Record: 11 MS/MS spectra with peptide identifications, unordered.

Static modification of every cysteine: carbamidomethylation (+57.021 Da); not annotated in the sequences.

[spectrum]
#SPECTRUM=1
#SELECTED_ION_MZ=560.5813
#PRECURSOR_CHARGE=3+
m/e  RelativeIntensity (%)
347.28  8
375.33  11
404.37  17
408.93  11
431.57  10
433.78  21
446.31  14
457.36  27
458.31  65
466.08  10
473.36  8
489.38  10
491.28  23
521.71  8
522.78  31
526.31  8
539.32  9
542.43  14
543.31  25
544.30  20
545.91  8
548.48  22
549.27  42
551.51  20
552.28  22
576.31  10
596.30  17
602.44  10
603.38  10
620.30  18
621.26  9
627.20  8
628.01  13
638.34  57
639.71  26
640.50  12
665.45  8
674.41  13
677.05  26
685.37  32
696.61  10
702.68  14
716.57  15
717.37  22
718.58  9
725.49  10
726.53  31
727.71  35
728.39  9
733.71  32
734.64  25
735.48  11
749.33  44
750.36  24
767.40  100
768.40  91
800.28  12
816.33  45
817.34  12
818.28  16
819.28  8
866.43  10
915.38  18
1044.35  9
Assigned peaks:
y4	491.28
y5	620.30
y6	749.33
y6++	375.33
y12++	725.49
b6	717.37
b7	818.28
b12++	674.41
b13++	767.40
b12-H2O++	665.45
y5 isotope	621.26
y6 isotope	750.36
b7 isotope	819.28
Best candidate: DDDIEETLEETGWK (confidence 0.90)

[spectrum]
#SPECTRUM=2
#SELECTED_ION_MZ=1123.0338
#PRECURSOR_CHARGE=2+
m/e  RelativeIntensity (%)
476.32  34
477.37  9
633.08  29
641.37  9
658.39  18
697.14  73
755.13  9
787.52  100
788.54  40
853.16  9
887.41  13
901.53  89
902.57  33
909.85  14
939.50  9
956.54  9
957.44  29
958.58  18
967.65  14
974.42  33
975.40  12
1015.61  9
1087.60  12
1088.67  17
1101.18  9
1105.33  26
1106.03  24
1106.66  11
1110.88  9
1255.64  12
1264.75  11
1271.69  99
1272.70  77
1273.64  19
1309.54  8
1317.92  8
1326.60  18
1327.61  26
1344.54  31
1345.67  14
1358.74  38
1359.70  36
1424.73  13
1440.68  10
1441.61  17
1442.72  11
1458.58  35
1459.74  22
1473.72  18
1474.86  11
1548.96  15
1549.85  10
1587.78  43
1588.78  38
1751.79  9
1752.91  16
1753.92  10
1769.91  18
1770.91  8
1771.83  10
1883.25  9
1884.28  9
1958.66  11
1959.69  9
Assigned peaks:
y4	476.32
y7	787.52
y8	901.53
y9	1087.60
y11	1271.69
y12	1358.74
y13	1473.72
y14	1587.78
b6	658.39
b8	887.41
b9	974.42
b12	1344.54
b13	1458.58
b16	1769.91
b6-NH3	641.37
b9-H2O	956.54
b9-NH3	957.44
b12-H2O	1326.60
b12-NH3	1327.61
b13-H2O	1440.68
b13-NH3	1441.61
b16-H2O	1751.79
y4 isotope	477.37
y7 isotope	788.54
y8 isotope	902.57
b9-NH3 isotope	958.58
b9 isotope	975.40
y11 isotope	1272.70
b12 isotope	1345.67
y12 isotope	1359.70
b13-NH3 isotope	1442.72
b13 isotope	1459.74
y13 isotope	1474.86
y14 isotope	1588.78
b16 isotope	1770.91
Best candidate: DTIDNVNDSPSWNPTLLESK (confidence 0.99)

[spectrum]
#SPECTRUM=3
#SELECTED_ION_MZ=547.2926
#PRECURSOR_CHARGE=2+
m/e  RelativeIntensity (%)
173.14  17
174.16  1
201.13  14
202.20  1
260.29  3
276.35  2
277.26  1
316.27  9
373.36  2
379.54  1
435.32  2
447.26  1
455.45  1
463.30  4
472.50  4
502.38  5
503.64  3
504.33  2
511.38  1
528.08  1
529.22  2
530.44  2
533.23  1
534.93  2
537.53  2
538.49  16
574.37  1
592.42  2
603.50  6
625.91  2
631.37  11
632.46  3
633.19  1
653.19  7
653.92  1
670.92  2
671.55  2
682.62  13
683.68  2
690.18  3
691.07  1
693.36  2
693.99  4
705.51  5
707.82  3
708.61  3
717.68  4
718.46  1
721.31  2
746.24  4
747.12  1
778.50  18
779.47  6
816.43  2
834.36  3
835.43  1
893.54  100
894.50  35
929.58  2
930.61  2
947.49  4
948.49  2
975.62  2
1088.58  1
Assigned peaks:
y2	260.29
y3	373.36
y4	502.38
y5	631.37
y6	778.50
y7	893.54
b2	201.13
b4	463.30
b5	592.42
b6	721.31
b7	834.36
b8	947.49
b7-H2O	816.43
b8-H2O	929.58
a2	173.14
a4	435.32
a6	693.36
b3 or y5++	316.27
prec-H2O++	538.49
y5 isotope	632.46
y6 isotope	779.47
b7 isotope	835.43
y7 isotope	894.50
b8 isotope	948.49
Best candidate: SLDFEEILK (confidence 0.99)

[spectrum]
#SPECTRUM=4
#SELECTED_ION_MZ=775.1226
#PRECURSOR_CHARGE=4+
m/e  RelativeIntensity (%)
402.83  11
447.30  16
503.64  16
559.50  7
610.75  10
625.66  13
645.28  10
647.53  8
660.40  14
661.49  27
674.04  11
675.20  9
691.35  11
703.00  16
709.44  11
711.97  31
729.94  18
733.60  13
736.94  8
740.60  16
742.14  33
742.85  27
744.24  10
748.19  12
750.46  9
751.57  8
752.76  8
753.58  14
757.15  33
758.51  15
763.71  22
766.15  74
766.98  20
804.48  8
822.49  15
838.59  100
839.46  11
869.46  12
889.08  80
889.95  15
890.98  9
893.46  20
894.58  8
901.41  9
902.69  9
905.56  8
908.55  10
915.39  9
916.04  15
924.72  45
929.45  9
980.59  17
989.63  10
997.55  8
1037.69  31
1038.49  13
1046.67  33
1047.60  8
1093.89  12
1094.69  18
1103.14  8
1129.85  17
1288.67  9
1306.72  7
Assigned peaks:
y8	901.41
y14++	838.59
y14+++	559.50
y16++	924.72
y18++	1046.67
y19++	1103.14
b7	709.44
b8	822.49
b9	893.46
b9++	447.30
b14++	711.97
y18-H2O++	1037.69
b7-H2O	691.35
b14-H2O++	703.00
y7++ or b8-H2O++	402.83
b13++ or y11++	661.49
y7 or b8-H2O	804.48
y15++ or b17++	889.08
b9 isotope	894.58
Best candidate: HAEVGQSIALDEATPEQTYRPSEPDQTK (confidence 0.90)

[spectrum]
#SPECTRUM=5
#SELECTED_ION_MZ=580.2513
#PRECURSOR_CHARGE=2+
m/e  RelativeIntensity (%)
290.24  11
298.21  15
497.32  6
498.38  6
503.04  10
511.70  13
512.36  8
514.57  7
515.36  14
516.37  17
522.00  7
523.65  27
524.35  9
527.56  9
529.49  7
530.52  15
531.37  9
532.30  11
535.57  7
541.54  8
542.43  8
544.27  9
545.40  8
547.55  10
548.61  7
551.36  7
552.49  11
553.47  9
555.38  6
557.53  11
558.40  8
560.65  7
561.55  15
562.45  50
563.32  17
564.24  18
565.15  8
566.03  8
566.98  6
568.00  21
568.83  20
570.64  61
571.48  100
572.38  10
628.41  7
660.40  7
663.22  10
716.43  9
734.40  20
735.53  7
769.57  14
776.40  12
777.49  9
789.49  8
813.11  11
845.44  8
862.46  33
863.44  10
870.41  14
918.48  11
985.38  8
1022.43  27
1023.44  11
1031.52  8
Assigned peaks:
y2	290.24
y4	532.30
y5	663.22
y6	734.40
y7	862.46
y8	1022.43
b2	298.21
b4	497.32
b5	628.41
b7	870.41
b8	985.38
y6-H2O	716.43
y7-NH3	845.44
prec-H2O++	571.48
y6 isotope	735.53
y7 isotope	863.44
y8 isotope	1023.44
Best candidate: HCQAMIEDR (confidence 0.99)

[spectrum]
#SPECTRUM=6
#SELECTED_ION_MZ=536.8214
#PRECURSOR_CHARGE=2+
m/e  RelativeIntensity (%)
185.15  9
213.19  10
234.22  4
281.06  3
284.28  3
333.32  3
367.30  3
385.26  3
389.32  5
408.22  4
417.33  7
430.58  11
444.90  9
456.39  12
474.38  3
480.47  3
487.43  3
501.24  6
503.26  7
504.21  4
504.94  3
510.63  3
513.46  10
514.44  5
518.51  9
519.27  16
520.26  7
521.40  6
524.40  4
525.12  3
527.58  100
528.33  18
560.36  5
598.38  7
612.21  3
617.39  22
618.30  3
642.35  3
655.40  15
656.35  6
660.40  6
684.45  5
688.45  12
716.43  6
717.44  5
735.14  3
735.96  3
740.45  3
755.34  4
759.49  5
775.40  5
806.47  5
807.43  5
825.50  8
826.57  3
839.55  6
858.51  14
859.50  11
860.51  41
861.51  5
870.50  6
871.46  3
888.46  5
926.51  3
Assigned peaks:
y2	234.22
y3	333.32
y5	503.26
y6	560.36
y7	617.39
y8	688.45
y9	759.49
y10	860.51
b2	213.19
b4	385.26
b5	456.39
b6	513.46
b9	740.45
b10	839.55
b11	926.51
b4-H2O	367.30
a2	185.15
prec-H2O++	527.58
y7 isotope	618.30
y10 isotope	861.51
Best candidate: IVTAAGGAVVSK (confidence 0.99)

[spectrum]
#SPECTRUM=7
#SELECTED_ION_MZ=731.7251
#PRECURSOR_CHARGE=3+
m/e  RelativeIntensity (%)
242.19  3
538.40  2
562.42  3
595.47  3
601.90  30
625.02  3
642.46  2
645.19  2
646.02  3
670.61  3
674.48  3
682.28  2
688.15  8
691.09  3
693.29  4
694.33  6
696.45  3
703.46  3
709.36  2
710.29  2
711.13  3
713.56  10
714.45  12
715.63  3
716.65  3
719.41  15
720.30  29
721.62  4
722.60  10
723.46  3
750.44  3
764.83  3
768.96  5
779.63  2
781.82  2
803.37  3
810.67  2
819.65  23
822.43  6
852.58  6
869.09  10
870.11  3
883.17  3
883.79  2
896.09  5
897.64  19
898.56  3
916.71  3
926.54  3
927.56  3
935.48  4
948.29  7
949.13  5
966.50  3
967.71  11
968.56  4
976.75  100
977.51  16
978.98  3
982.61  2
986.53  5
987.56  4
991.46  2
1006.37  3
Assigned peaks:
y10	986.53
y11++	562.42
y14++	719.41
y15++	768.96
y16++	819.65
y17++	869.09
y18++	897.64
y20++	976.75
b2	242.19
y20-H2O++	967.71
y10 isotope	987.56
Best candidate: LQGTGVTVNSLHPGSVATELGR (confidence 0.99)

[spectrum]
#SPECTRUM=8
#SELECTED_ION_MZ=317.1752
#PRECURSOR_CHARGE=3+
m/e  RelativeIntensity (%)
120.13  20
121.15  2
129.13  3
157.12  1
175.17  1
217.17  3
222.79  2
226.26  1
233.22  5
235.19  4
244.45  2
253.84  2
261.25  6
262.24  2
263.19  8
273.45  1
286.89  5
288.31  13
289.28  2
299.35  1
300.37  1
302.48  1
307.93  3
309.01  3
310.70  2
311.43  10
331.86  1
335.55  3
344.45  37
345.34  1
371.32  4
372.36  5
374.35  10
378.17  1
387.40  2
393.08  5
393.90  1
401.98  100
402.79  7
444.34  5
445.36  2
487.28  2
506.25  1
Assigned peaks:
y2	288.31
y4	444.34
y5++	286.89
y6++	344.45
y7++	401.98
b2	263.19
a2	235.19
prec-H2O+++	311.43
imm. F	120.13
y4 isotope	445.36
Best candidate: FDDKGVLR (confidence 0.99)

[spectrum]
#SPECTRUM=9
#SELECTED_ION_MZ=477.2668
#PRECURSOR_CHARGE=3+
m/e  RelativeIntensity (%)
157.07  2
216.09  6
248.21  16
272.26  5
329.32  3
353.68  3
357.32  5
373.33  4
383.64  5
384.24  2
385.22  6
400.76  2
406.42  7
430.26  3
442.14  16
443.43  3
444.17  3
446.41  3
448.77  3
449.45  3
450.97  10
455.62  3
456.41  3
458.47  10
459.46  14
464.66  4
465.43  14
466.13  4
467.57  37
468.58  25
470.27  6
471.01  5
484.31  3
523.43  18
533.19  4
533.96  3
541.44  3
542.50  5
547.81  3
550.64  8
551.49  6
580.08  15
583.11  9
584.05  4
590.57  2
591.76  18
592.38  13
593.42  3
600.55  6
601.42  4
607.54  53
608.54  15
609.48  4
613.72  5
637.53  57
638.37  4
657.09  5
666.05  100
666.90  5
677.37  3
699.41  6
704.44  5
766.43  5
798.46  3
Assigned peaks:
y2	248.21
y6	677.37
y10++	523.43
y11++	580.08
y12++	637.53
y13++	666.05
b2	157.07
b3	272.26
b4	385.22
b5	484.31
b12++	591.76
b12-H2O++ or b6	583.11
Best candidate: VGDLVVAVGEKDTK (confidence 0.99)

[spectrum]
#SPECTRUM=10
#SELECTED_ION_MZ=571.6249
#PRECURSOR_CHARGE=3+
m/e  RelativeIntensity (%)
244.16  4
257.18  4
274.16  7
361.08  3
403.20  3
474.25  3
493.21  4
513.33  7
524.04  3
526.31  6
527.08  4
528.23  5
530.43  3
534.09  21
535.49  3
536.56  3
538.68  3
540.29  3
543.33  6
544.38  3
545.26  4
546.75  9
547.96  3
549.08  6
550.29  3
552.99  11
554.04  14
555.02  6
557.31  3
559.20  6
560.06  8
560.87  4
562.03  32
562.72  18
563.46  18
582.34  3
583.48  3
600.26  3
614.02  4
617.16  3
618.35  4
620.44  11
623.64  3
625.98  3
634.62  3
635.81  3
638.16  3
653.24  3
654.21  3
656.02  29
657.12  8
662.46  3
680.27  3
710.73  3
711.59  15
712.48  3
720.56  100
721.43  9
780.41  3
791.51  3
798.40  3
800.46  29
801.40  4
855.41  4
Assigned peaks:
y5	582.34
y11++	620.44
y12++	656.02
y13++	720.56
y14++	800.46
y14+++	534.09
b2	274.16
b3	403.20
b4	474.25
y10-H2O++	562.03
y13-H2O++	711.59
Best candidate: ICEAVDNNTNPKPIK (confidence 0.90)

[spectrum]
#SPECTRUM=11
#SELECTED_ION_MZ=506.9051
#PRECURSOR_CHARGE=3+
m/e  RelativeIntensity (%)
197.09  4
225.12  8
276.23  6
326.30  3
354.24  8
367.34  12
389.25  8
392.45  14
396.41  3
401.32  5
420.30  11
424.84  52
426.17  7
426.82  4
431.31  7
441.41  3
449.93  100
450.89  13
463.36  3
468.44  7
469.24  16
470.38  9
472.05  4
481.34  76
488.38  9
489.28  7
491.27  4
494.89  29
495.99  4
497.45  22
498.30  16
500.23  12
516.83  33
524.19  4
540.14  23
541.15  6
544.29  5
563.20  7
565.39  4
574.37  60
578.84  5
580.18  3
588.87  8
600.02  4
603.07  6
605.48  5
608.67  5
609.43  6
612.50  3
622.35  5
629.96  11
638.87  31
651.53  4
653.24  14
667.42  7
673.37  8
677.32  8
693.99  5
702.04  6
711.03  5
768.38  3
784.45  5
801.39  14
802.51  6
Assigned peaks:
y2	276.23
y6++	367.34
y7++	424.84
y8++	481.34
y9++	516.83
y10++	574.37
y11++	638.87
y11-H2O++	629.96
b2-H2O	225.12
b4-H2O	469.24
b5-H2O	540.14
b6-H2O	653.24
b5-H2O isotope	541.15
Best candidate: ELEDALDGERDTR (confidence 0.99)

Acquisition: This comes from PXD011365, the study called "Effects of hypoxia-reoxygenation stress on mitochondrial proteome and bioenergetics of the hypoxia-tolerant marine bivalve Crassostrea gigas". organism=Magallana gigas. Cleavage enzyme: trypsin. MS2 resolution: low (0.5 m/z tolerance).